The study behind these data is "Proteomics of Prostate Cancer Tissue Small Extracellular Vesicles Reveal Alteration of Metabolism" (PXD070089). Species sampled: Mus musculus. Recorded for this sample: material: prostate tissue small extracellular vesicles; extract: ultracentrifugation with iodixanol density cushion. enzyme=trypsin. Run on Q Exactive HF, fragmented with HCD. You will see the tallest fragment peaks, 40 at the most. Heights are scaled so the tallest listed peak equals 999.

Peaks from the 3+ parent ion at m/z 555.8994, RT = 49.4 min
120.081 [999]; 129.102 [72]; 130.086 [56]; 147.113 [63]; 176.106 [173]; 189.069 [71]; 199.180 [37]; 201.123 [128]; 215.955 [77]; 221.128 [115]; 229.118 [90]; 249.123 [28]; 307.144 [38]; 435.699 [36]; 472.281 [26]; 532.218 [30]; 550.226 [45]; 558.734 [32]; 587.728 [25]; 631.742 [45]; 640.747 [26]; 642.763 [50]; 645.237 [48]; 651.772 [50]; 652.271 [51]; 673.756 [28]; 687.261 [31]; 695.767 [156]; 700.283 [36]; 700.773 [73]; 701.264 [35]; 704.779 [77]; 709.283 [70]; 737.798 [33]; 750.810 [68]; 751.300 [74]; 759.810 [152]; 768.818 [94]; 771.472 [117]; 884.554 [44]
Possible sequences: {"FTDLLLEMDENC[Carbamidomethyl]K, carrying a calcium ion in place of two protons (+37.947 Da) at an undetermined site": "fairly confident, 90%"}
Measured neutral mass: 1664.676 Da
Assigned peaks:
ion	m/z
Imm-F	120.08
y12²⁺	759.81
DL-CO internal	201.12
a2	221.13
DL internal	229.12
y12-NH3²⁺	751.30
y11-NH3²⁺	700.77
y1-H2O	129.10
y11²⁺	709.28
y12-H2O²⁺	750.81
y1	147.11
y1-NH3	130.09
y10²⁺+i	652.27
y10²⁺	651.77
y10-H2O²⁺	642.76
y4	550.23
y2	307.14
y11-H2O²⁺	700.28
y4-H2O	532.22
b2	249.12